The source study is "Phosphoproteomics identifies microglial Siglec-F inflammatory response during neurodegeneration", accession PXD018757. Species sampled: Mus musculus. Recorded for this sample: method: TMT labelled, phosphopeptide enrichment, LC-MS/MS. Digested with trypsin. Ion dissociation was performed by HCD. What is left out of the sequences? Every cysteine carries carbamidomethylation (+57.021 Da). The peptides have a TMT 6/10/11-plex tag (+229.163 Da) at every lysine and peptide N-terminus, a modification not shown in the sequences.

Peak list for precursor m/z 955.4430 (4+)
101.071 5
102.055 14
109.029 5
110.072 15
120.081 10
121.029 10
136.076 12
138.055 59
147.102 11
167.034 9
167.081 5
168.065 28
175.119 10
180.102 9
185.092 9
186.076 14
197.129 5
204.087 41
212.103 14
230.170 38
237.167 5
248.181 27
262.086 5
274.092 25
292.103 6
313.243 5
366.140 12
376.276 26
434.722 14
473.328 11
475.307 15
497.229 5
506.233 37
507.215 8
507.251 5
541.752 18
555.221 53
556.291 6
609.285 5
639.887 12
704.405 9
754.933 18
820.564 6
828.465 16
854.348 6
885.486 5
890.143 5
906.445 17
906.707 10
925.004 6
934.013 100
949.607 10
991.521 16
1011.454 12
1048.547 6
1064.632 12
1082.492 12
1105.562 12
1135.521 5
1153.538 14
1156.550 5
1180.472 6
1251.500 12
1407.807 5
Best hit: GAES[+79.9663]AES[+79.9663]ADAAIM[+15.9949]NNDPNFTETIDESKK - 0.99
PTMs: phosphorylation on S4, phosphorylation on S7 and oxidation on M13 | Elemental formula: C145[13C]12H253N36[15N]3O64P2S | Precursor mass error: +4.7 ppm | Matched intensity: 39% | Protein match: Contactin-associated protein-like 2 (Cntnap2, Q9CPW0) | Taxon: Mus musculus | Order taken from the database: G1-E6, S7-M13, T22-I23, S26-K27
Peak identities:
376.276,y1
820.564,y3
949.607,y4
475.307,y4++
1064.632,y5
639.887,y7++
1407.807,y8
704.405,y8++
754.933,y9++
828.465,y10++
885.486,y11++
934.013,y12++
991.521,y13++
1048.547,y14++
1105.562,y15++
854.348,b6
925.004,y12-H2O++
556.291,b4-H3PO4
1180.472,b10-H3PO4
1251.500,b11-H3PO4
102.055,Imm-E
120.081,Imm-F
230.170,intact tag